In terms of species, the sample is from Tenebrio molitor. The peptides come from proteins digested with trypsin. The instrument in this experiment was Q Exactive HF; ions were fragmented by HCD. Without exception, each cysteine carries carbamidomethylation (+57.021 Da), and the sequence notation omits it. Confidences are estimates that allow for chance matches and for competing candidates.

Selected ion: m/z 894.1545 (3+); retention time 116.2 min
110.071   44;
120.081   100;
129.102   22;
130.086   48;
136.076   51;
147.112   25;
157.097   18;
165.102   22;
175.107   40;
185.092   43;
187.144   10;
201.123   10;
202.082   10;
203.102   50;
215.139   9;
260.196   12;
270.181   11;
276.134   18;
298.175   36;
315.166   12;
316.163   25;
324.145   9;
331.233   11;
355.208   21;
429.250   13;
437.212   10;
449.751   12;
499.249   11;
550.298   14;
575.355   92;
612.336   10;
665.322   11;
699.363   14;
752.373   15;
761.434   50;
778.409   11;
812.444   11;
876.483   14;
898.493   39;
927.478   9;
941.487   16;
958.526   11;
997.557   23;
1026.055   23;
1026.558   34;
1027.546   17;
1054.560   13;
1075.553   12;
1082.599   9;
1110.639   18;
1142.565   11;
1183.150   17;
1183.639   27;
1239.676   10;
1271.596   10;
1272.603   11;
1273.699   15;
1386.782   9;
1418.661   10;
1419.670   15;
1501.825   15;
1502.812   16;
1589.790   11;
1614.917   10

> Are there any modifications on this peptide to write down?
Modifications to report: none.

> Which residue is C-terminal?
K, lysine.

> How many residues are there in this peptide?
It contains 23 residues.

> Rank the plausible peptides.
TTLSNLGLEHLDLYLVHWPFALK - 0.99

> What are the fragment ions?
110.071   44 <immonium H>;
120.081   100 <immonium F>;
129.102   22 <y1-H2O+>;
130.086   48 <y1-NH3+>;
136.076   51 <immonium Y>;
147.112   25 <y1+>;
157.097   18 <none>;
165.102   22 <none>;
175.107   40 <a2+>;
185.092   43 <b2-H2O+>;
187.144   10 <TL-CO internal>;
201.123   10 <LS internal>;
202.082   10 <SN internal>;
203.102   50 <b2+>;
215.139   9 <TL internal>;
260.196   12 <y2+>;
270.181   11 <none>;
276.134   18 <none>;
298.175   36 <b3-H2O+>;
315.166   12 <LSN internal>;
316.163   25 <PFA internal>;
324.145   9 <HW internal>;
331.233   11 <y3+>;
355.208   21 <none>;
429.250   13 <PFAL internal>;
437.212   10 <GLEH internal>;
449.751   12 <y7++>;
499.249   11 <b5-H2O+>;
550.298   14 <none>;
575.355   92 <y5+>;
612.336   10 <b6-H2O+>;
665.322   11 <none>;
699.363   14 <none>;
752.373   15 <none>;
761.434   50 <y6+>;
778.409   11 <none>;
812.444   11 <none>;
876.483   14 <y14++>;
898.493   39 <y7+>;
927.478   9 <none>;
941.487   16 <none>;
958.526   11 <none>;
997.557   23 <y8+>;
1026.055   23 <y17++>;
1026.558   34 <y17++ M+1>;
1027.546   17 <none>;
1054.560   13 <none>;
1075.553   12 <none>;
1082.599   9 <y18++>;
1110.639   18 <y9+>;
1142.565   11 <none>;
1183.150   17 <y20++>;
1183.639   27 <none>;
1239.676   10 <y21++>;
1271.596   10 <none>;
1272.603   11 <none>;
1273.699   15 <y10+>;
1386.782   9 <y11+>;
1418.661   10 <none>;
1419.670   15 <none>;
1501.825   15 <y12+>;
1502.812   16 <none>;
1589.790   11 <none>;
1614.917   10 <y13+>

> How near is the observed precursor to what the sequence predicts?
Theory gives m/z 894.1548; the error is then -0.3 ppm.